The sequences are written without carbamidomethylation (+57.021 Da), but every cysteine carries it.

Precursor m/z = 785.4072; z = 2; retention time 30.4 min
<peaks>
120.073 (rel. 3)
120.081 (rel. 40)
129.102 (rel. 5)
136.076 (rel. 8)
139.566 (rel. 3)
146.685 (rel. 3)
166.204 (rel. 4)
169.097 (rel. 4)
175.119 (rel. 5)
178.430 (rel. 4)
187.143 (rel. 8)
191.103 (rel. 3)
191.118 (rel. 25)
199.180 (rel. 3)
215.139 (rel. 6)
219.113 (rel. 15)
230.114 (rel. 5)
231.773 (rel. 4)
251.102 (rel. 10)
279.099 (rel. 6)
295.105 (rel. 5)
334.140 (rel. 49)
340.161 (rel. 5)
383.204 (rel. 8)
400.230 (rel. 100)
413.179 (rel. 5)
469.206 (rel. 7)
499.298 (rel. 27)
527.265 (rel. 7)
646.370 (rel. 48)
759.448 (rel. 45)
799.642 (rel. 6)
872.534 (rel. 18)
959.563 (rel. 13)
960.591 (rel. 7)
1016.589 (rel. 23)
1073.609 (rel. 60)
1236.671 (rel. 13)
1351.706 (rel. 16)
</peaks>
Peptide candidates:
1. FADYGGSLLFVPAGR - 99%
Monoisotopic mass: 1568.7987 Da
Matched intensity: 85%
Residues whose order the peaks leave open: F1-A2, P12-G14
Fragment annotation: 400.230 is y4 | 1073.609 is y11 | 334.140 is b3 | 646.370 is y6 | 759.448 is y7 | 120.081 is F immonium | 499.298 is y5 | 191.118 is a2 | 1016.589 is y10 | 872.534 is y8 | 1351.706 is y13 | 219.113 is b2 | 1236.671 is y12 | 959.563 is y9 | 251.102 is internal DY-CO | 136.076 is Y immonium | 383.204 is y4-NH3 | 279.099 is internal DY | 175.119 is y1 | 169.097 is internal PA

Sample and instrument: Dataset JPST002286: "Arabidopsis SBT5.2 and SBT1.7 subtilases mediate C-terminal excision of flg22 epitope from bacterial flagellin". Conditions of this sample: organism: Arabidopsis thaliana; strain: Columbia; material: native 2D gel piece of submerged culture medium; genotype: wild type; medium: B5 liquid medium with 1% sucrose; extract: in-gel Lys-C/trypsin digest. Protein digestion was performed with trypsin. Fragmentation by HCD; spectra measured on Q Exactive.